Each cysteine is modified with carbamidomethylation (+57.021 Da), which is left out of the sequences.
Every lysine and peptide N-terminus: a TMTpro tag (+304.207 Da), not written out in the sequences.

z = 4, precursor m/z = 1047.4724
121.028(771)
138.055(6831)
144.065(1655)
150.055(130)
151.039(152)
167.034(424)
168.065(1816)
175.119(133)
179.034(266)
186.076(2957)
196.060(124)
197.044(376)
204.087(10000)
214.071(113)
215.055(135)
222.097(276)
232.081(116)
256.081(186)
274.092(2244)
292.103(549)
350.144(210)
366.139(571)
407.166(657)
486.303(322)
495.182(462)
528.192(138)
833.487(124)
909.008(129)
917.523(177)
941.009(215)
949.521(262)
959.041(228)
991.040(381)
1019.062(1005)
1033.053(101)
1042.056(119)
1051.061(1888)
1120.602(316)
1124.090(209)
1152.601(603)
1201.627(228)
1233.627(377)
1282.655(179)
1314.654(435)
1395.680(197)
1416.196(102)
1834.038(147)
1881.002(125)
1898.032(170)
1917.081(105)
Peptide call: M[Oxidation]IENGSLSFLPTLR, glycosylated (about 2288 Da of glycan, composition uncertain), taking the precursor as the M+1 isotope peak (0.90)
Precursor neutral mass: 4185.860 Da
Peak assignments:
121.028(771) ?
138.055(6831) HexNAc fragment oxonium
144.065(1655) HexNAc fragment oxonium
150.055(130) ?
151.039(152) ?
167.034(424) ?
168.065(1816) HexNAc-2H2O oxonium
175.119(133) y1
179.034(266) ?
186.076(2957) HexNAc-H2O oxonium
196.060(124) ?
197.044(376) ?
204.087(10000) HexNAc oxonium
214.071(113) ?
215.055(135) ?
222.097(276) ?
232.081(116) ?
256.081(186) ?
274.092(2244) NeuAc-H2O oxonium
292.103(549) NeuAc oxonium
350.144(210) ?
366.139(571) HexHexNAc oxonium
407.166(657) ?
486.303(322) y4
495.182(462) ?
528.192(138) Hex2HexNAc oxonium
833.487(124) y7
909.008(129) ?
917.523(177) ?
941.009(215) ?
949.521(262) Y0++
959.041(228) ?
991.040(381) ?
1019.062(1005) ?
1033.053(101) ?
1042.056(119) ?
1051.061(1888) Y1++
1120.602(316) ?
1124.090(209) Y1+Fuc++
1152.601(603) b8
1201.627(228) ?
1233.627(377) Y3++
1282.655(179) b9-NH3
1314.654(435) Y4++
1395.680(197) Y5++
1416.196(102) ?
1834.038(147) ?
1881.002(125) ?
1898.032(170) Y0
1917.081(105) ?

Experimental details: Derived from Homo sapiens. Glycoproteomic profiling of human aortic valve leaflets to study extracellular matrix and proteoglycan (hyalectan) remodeling in calcific aortic valve disease. Control valves from transplant donors were compared with noncalcified and calcified regions of diseased valves, multiplexed by TMTpro labelling with a pooled reference channel. Conditions of this sample: material: aortic valve leaflet; extract: guanidine HCl extract, glycopeptide enriched (HILIC-Z); multiplexed groups: control valve, noncalcified and calcified regions of diseased valve, pooled reference. Digest: trypsin. How were the spectra acquired? On Orbitrap Ascend, using HCD.